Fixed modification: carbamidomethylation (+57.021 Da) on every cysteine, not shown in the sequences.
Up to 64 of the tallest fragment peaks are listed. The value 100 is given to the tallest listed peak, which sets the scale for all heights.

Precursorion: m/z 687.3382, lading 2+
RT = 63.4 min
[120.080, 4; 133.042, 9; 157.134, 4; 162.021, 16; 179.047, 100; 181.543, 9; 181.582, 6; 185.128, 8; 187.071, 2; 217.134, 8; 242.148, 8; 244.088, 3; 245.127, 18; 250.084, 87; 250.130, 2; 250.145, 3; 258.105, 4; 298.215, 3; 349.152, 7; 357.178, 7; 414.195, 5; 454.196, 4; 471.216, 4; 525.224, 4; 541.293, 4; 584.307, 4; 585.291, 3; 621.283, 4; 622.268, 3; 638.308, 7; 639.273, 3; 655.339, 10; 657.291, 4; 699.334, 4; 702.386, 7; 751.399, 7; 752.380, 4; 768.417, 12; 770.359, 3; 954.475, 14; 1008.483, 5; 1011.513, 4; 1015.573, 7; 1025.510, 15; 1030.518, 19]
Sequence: ALLQDNIADAVAC, almost certain
Mods: only the fixed ones
Elemental formula: C57H96N16O21S
Explained intensity: 69%
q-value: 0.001
Protein match: Lysozyme C (LYZ, P61626)
Protein positions: 101-113
Precursor neutral mass: 1372.662 Da
What each peak is: 179.047 -> y1 | 250.084 -> y2 | 1025.510 -> b10 | 954.475 -> b9 | 768.417 -> b7 | 655.339 -> b6 | 133.042 -> imm. C(cam) | 242.148 -> internal LQ | 185.128 -> b2 | 751.399 -> b7-NH3 | 638.308 -> b6-NH3 | 349.152 -> y3 | 357.178 -> internal LQD | 1008.483 -> b10-NH3 | 414.195 -> internal DNIA | 157.134 -> a2 | 258.105 -> internal ADA | 541.293 -> b5 | 471.216 -> internal LQDN | 298.215 -> b3 | 187.071 -> internal AD

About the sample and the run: The sample was sourced from Homo sapiens. Tear proteins reduced (DTT) and alkylated (IAA), passed through 10 kDa filter; filtrate peptides desalted on Strata-X SPE; nanoLC on Ultimate3000 with Orbitrap Eclipse, HCD-product-dependent ETD/EThcD; Byonic search. Recorded for this sample: material: tear fluid; extract: endogenous peptides (10 kDa filtrate). Digestion protocol: none (no protease). The peptide ions were fragmented by HCD; the mass spectrometer was Orbitrap Eclipse.